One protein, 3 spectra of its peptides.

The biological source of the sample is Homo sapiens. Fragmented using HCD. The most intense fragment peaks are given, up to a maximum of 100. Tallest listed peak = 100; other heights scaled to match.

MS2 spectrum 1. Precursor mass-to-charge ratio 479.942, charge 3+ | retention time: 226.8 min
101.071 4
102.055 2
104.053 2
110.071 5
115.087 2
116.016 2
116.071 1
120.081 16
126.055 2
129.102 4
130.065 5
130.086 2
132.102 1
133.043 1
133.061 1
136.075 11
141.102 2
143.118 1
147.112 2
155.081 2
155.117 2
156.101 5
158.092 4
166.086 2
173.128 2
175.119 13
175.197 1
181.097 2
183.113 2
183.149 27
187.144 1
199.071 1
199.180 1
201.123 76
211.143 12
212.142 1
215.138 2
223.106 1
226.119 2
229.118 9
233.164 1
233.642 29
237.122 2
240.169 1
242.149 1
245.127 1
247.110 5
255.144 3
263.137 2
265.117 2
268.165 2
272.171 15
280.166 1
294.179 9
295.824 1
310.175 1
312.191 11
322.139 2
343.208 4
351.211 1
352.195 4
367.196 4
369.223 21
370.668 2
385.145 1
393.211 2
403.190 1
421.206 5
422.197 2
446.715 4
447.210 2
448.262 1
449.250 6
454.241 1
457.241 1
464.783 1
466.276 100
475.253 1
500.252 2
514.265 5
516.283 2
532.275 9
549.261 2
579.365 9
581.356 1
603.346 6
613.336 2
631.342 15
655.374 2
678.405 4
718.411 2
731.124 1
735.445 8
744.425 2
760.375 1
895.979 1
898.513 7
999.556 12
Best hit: DIPITYGVLPPPR, probability 99%
Peak labels: y1 = 175.119, y2 = 272.171, y3 = 369.223, y4 = 466.276, y4 2+ = 233.642, y5 = 579.365, y7 = 735.445, y8 = 898.513, y9 = 999.556, b2 = 229.118, y1-NH3 = 158.092, y2-NH3 = 255.144, y3-H2O = 351.211, y3-NH3 = 352.195, y4-NH3 = 449.250, a2 = 201.123, int(IP-CO) = 183.149, int(IT-CO) = 187.144, int(IP) = 211.143, int(IT) = 215.138, int(TY-CO) = 237.122, int(TY) = 265.117, int(PIT-H2O) = 294.179, int(PIT) = 312.191, int(TYG) = 322.139, int(TYGV) = 421.206, int(PITY) = 475.253, int(PITYG) = 532.275, int(PITYGV) = 631.342, imm. Y = 136.075

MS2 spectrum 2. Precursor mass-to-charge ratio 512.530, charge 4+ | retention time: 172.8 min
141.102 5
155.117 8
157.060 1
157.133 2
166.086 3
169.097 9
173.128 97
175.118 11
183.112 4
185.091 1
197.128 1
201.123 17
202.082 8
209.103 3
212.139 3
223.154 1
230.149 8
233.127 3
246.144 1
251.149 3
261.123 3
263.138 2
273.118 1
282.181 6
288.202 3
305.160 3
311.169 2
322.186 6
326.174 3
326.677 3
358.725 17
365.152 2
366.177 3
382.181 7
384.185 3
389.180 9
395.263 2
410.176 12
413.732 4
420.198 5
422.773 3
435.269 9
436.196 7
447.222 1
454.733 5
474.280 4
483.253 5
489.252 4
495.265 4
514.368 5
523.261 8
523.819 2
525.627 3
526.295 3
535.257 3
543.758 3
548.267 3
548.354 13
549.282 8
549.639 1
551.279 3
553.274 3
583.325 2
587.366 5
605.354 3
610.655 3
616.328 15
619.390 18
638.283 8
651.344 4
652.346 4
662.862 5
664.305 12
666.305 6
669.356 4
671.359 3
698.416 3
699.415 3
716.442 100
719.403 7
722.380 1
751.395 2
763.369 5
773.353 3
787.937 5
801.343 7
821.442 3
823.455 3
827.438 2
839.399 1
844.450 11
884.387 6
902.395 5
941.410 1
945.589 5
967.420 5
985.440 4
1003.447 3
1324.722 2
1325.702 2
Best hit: SLSNAHIDYTTKPAIIFR, probability 99%
Peak labels: y1 = 175.118, y2 = 322.186, y3 = 435.269, y4 = 548.354, y5 = 619.390, y6 = 716.442, y6 2+ = 358.725, y7 2+ = 422.773, y7 3+ = 282.181, y8 = 945.589, y9 2+ = 523.819, y10 2+ = 605.354, y11 = 1324.722, y11 2+ = 662.862, y12 2+ = 719.403, y13 2+ = 787.937, y13 3+ = 525.627, y14 2+ = 823.455, y16 3+ = 616.328, b2 = 201.123, y2-NH3 = 305.160, y6-NH3 = 699.415, b2-H2O = 183.112, b4-H2O = 384.185, a2 = 173.128, int(PA-CO) = 141.102, int(PA) = 169.097, int(SN) = 202.082, int(AH) = 209.103, int(TK-H2O) = 212.139, int(HI-CO) = 223.154, int(TK) = 230.149, int(HI) = 251.149, int(SNA) = 273.118, int(HID) = 366.177, int(PAII) = 395.263, int(SNAH) = 410.176

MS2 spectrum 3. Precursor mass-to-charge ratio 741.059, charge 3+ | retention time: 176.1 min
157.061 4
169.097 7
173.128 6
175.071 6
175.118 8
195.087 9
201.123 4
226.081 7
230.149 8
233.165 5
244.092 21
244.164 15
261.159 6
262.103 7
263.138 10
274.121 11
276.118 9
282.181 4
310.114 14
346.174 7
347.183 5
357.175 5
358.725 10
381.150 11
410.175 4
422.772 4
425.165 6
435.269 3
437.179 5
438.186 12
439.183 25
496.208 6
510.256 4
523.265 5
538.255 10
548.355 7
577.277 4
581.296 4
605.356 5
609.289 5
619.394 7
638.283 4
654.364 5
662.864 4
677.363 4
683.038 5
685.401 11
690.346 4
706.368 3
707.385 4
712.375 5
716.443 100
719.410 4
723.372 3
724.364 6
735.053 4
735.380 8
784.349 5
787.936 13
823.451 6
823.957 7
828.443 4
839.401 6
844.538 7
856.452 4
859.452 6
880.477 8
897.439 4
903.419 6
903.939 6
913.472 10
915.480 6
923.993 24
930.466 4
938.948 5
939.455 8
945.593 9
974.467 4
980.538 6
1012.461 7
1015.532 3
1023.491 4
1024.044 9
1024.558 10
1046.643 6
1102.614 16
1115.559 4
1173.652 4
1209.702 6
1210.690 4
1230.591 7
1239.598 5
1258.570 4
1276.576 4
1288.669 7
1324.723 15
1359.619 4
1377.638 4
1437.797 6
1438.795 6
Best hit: SSSLSNAHIDYTTKPAIIFR, probability 99%
Peak labels: y1 = 175.118, y3 = 435.269, y4 = 548.355, y5 = 619.394, y6 = 716.443, y6 2+ = 358.725, y7 = 844.538, y7 2+ = 422.772, y8 = 945.593, y9 = 1046.643, y10 = 1209.702, y10 2+ = 605.356, y11 = 1324.723, y11 2+ = 662.864, y12 = 1437.797, y12 2+ = 719.410, y13 2+ = 787.936, y14 2+ = 823.451, y15 2+ = 880.477, y16 2+ = 923.993, y17 2+ = 980.538, y18 3+ = 683.038, b2 = 175.071, b3 = 262.103, b8 = 784.349, b9 = 897.439, b10 = 1012.461, b12 = 1276.576, b13 = 1377.638, y16-NH3 2+ = 915.480, b2-H2O = 157.061, b3-H2O = 244.092, b4-H2O = 357.175, b12-H2O = 1258.570, b13-H2O = 1359.619, precursor-H2O 3+ = 735.053, precursor-NH3 3+ = 735.380, int(PA) = 169.097, int(SL-CO) = 173.128, int(SL) = 201.123, int(TK) = 230.149, int(IF-CO) = 233.165, int(IF) = 261.159, int(PAI) = 282.181, int(SNAH) = 410.175, y14 2+ M+1 = 823.957, y12 M+1 = 1438.795

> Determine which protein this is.
Host cell factor 1 (HCFC1, P51610).